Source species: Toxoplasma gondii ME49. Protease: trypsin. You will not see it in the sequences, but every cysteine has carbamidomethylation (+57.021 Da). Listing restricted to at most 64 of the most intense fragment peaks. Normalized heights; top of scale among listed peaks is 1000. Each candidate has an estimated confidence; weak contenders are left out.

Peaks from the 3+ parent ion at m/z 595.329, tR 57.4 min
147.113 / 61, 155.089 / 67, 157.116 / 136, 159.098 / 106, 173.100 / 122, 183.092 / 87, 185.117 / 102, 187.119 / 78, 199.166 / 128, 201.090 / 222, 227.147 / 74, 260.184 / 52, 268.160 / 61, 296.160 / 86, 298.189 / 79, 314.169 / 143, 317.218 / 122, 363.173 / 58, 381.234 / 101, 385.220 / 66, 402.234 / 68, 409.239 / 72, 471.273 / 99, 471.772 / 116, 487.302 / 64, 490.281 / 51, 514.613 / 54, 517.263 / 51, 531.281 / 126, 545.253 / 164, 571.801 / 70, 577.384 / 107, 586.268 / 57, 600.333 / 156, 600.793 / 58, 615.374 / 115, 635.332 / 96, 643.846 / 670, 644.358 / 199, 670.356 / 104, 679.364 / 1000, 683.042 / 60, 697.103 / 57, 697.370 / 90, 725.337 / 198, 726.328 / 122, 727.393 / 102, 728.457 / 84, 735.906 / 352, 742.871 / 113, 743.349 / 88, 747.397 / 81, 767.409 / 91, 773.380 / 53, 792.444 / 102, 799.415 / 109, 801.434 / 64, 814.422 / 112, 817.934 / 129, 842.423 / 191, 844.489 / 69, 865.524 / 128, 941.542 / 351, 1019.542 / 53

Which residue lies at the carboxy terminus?
That is lysine (K).

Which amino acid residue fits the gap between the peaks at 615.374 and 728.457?
Here the gap is 113.083, a match for leucine or isoleucine (L/I) with its residue mass of 113.084.

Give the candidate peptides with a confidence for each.
1. EALLASGYNHLQGLGLK	0.99

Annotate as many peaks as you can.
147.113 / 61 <y1>, 155.089 / 67 <?>, 157.116 / 136 <?>, 159.098 / 106 <?>, 173.100 / 122 <?>, 183.092 / 87 <?>, 185.117 / 102 <?>, 187.119 / 78 <?>, 199.166 / 128 <?>, 201.090 / 222 <b2>, 227.147 / 74 <?>, 260.184 / 52 <?>, 268.160 / 61 <?>, 296.160 / 86 <b3-H2O>, 298.189 / 79 <?>, 314.169 / 143 <b3>, 317.218 / 122 <y3>, 363.173 / 58 <?>, 381.234 / 101 <?>, 385.220 / 66 <?>, 402.234 / 68 <?>, 409.239 / 72 <b4-H2O>, 471.273 / 99 <?>, 471.772 / 116 <?>, 487.302 / 64 <?>, 490.281 / 51 <y9++>, 514.613 / 54 <?>, 517.263 / 51 <?>, 531.281 / 126 <?>, 545.253 / 164 <?>, 571.801 / 70 <?>, 577.384 / 107 <?>, 586.268 / 57 <?>, 600.333 / 156 <y11++>, 600.793 / 58 <?>, 615.374 / 115 <y6>, 635.332 / 96 <y12-NH3++>, 643.846 / 670 <y12++>, 644.358 / 199 <?>, 670.356 / 104 <y13-H2O++>, 679.364 / 1000 <y13++>, 683.042 / 60 <?>, 697.103 / 57 <?>, 697.370 / 90 <?>, 725.337 / 198 <?>, 726.328 / 122 <?>, 727.393 / 102 <y14-NH3++>, 728.457 / 84 <y7>, 735.906 / 352 <y14++>, 742.871 / 113 <?>, 743.349 / 88 <?>, 747.397 / 81 <?>, 767.409 / 91 <?>, 773.380 / 53 <?>, 792.444 / 102 <y15++>, 799.415 / 109 <?>, 801.434 / 64 <?>, 814.422 / 112 <?>, 817.934 / 129 <?>, 842.423 / 191 <?>, 844.489 / 69 <?>, 865.524 / 128 <y8>, 941.542 / 351 <?>, 1019.542 / 53 <?>
Probably co-isolated: RDLCPTVPSLIELNR/3 at m/z 594.99, with 385.220 is b3 | 545.253 is b4 | 743.349 is b6 | 842.423 is b7 | 844.489 is y7 | 941.542 is y8